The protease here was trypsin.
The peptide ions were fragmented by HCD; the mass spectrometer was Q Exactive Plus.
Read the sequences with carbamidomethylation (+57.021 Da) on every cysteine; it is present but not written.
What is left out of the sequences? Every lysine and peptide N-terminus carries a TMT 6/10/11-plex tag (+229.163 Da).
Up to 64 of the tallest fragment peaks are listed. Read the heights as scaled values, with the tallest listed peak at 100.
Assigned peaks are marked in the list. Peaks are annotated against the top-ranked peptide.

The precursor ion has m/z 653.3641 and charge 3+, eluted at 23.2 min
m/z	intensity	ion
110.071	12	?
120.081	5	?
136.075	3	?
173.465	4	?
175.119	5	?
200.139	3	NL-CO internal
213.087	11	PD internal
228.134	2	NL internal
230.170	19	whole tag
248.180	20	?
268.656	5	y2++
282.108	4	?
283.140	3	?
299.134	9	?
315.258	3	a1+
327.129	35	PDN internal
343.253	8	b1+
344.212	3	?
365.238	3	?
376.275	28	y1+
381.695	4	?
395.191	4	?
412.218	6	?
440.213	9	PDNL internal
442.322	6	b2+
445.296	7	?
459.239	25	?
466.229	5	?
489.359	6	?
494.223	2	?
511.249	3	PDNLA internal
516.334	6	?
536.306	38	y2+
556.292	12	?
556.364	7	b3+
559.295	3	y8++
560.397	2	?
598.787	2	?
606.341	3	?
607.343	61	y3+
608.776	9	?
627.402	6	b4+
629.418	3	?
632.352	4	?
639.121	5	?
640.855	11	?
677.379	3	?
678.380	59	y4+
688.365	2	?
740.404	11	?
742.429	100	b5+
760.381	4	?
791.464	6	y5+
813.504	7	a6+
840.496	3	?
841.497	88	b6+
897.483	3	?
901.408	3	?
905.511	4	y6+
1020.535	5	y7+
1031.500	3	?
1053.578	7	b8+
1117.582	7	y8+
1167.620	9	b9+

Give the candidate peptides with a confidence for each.
IVNADVPDNLAACK
Estimated confidence: near certain, 99%
Other contenders: n/a

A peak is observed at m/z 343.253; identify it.
m/z 343.253 is identified as b1+, representing the first residue (I), charge 1+.

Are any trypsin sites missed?
No, none.